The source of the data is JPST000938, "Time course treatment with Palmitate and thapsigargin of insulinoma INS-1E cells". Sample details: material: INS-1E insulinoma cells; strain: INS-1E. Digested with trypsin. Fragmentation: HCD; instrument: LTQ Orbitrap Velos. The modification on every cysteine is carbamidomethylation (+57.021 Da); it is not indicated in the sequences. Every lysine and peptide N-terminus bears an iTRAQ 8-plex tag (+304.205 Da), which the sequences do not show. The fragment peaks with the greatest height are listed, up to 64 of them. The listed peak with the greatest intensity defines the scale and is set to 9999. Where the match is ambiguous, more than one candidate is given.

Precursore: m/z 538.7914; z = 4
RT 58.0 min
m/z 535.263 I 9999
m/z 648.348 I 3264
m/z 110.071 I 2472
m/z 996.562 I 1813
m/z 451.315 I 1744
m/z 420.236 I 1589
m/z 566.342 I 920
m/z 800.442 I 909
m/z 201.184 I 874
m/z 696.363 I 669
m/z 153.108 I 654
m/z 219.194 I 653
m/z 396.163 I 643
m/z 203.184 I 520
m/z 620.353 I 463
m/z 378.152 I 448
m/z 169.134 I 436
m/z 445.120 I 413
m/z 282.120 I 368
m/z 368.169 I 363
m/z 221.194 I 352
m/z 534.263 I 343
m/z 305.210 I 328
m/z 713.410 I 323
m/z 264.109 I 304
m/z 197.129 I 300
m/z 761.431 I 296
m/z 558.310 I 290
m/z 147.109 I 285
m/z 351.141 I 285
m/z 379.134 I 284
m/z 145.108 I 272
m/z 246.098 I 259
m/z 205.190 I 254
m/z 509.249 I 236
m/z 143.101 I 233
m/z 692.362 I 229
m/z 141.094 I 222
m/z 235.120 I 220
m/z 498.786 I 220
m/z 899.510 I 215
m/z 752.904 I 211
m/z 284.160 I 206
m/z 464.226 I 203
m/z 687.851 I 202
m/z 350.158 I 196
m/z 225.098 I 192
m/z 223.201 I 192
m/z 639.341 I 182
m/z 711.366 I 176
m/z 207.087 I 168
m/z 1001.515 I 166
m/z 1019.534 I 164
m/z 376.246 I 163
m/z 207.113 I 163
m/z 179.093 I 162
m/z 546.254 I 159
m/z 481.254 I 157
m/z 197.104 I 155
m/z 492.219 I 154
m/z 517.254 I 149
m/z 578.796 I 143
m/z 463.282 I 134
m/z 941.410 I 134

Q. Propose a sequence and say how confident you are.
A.
* DDILNGSHPVSFDK, probability 99%

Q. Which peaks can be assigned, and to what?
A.
| m/z | ion |
|---|---|
| 451.315 | y1 +K |
| 566.342 | y2 +D |
| 713.410 | y3 +F |
| 800.442 | y4 +S |
| 899.510 | y5 +V |
| 996.562 | y6 +P |
| 498.786 | y6(2+) |
| 639.341 | y9(2+) +GSH |
| 696.363 | y10(2+) +N |
| 752.904 | y11(2+) +L |
| 420.236 | b1 +D |
| 535.263 | b2 +D |
| 648.348 | b3 +I |
| 761.431 | b4 +L |
| 1019.534 | b7 +NGS |
| 578.796 | b8(2+) +H |
| 558.310 | y7-18(2+) |
| 687.851 | y10-17(2+) |
| 517.254 | b2-18 |
| 1001.515 | b7-18 |
| 711.366 | b11-18(2+) |
| 620.353 | a3 |
| 169.134 | PV-28 internal |
| 197.104 | SH-28 internal |
| 197.129 | PV internal |
| 207.087 | SH-18 internal |
| 225.098 | SH internal |
| 235.120 | HP internal |
| 264.109 | GSH-18 internal |
| 282.120 | GSH internal |
| 284.160 | PVS internal |
| 396.163 | NGSH internal |
| 546.254 | PVSFD internal |
| 110.071 | H immonium |
| 305.210 | cleaved tag |

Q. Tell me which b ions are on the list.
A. b1, b2, b3, b4, b7 and b8.

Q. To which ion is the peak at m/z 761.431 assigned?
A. m/z 761.431 is identified as b4, representing the first 4 residues (DDIL), charge 1+.

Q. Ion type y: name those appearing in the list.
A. y1, y2, y3, y4, y5, y6, y9, y10 and y11.

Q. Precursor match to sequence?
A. Calculation gives m/z 538.7928, hence an error of -2.6 ppm.